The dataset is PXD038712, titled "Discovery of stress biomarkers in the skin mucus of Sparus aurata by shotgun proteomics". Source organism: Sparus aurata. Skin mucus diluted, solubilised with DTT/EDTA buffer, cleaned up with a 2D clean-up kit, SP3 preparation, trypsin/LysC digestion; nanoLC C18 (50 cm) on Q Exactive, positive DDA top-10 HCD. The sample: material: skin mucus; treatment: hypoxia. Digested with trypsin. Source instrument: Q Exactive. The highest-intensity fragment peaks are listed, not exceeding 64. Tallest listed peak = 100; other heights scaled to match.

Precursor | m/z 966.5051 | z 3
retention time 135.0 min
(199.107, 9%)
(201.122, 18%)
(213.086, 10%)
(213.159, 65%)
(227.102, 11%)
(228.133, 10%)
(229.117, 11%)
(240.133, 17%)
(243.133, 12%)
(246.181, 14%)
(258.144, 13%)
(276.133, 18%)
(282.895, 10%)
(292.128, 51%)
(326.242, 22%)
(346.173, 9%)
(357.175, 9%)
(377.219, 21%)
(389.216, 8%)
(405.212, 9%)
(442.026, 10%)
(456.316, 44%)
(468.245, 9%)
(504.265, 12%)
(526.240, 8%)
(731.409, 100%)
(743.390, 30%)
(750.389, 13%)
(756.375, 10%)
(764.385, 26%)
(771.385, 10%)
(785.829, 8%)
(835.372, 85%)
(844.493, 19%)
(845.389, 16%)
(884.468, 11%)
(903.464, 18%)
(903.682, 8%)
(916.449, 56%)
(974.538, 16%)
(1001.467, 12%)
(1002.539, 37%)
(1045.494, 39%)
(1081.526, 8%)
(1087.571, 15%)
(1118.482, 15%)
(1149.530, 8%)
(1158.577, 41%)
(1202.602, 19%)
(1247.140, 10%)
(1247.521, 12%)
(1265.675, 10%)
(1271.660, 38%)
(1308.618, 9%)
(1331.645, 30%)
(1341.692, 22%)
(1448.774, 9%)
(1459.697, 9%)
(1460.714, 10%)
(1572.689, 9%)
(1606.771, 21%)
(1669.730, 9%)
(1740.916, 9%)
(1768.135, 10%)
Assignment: YQIEVNRVPAGNWVLIEGC[+57.0215]DQPIVK
ID confidence: very high
Could also be: none close
Mods: carbamidomethylation on C19; Molecular formula: C130H205N35O38S; Theoretical neutral mass: 2896.4905 Da; Precursor error: +1.0 ppm; Matched intensity: 37%; Bond coverage: 12 of 24; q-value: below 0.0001; Organism: Sparus aurata
Explained peaks: y2 246.181; y4 456.316; y8 916.449; y9 1045.494; y10 1158.577; y11 1271.660; y22 2+ 1247.140; b2 292.128; b3 405.212; b7 903.464; b8 1002.539; b12 1341.692; b13 2+ 764.385; a3 377.219; a8 974.538; int VLI 326.242; int PAGNW 526.240